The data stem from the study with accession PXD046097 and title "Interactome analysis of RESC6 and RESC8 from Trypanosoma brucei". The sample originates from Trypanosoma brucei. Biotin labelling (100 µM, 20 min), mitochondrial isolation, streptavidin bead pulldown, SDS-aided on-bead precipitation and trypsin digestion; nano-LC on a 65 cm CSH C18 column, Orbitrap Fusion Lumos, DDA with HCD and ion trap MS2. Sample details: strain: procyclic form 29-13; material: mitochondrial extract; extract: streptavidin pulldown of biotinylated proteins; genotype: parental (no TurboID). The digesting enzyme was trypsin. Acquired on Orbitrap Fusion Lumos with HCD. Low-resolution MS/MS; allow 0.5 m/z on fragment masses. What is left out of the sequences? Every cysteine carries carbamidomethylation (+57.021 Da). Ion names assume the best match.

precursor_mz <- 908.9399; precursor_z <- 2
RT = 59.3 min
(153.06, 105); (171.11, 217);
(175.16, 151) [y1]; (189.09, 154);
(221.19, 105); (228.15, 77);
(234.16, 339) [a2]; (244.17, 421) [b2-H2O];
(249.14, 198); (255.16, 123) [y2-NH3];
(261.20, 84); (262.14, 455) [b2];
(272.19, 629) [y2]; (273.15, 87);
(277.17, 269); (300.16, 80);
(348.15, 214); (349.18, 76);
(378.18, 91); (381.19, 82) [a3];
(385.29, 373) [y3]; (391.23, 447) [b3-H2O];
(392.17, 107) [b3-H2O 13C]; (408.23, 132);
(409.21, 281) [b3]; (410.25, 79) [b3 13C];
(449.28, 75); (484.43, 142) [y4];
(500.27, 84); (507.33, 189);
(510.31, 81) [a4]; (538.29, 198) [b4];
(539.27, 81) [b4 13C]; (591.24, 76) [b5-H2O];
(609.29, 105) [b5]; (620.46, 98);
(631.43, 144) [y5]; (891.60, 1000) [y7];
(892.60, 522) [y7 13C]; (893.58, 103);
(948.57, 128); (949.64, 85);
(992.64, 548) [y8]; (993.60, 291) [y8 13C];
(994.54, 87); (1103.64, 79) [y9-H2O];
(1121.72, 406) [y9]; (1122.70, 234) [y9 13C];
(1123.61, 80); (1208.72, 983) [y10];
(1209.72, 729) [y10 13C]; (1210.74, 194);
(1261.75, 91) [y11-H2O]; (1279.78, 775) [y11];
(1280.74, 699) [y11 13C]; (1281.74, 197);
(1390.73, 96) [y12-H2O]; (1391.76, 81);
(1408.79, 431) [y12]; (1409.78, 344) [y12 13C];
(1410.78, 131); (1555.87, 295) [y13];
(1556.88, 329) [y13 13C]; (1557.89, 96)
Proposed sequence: CTFEASETPYFVIPR
Match probability: 99%
Alternative assignments: none close
Modifications: only the fixed ones
Monoisotopic mass: 1815.8502 Da
Explained intensity: 78%
Cleavages seen: 12 of 14
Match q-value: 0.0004
Protein match: Cytoskeleton-associated protein CAP5.5, putative (Tb04.1D20.740, Q57XZ9)
Protein positions: 616-630
Taxon: Trypanosoma brucei
Stretches of unproven order: C1-T2, P9-Y10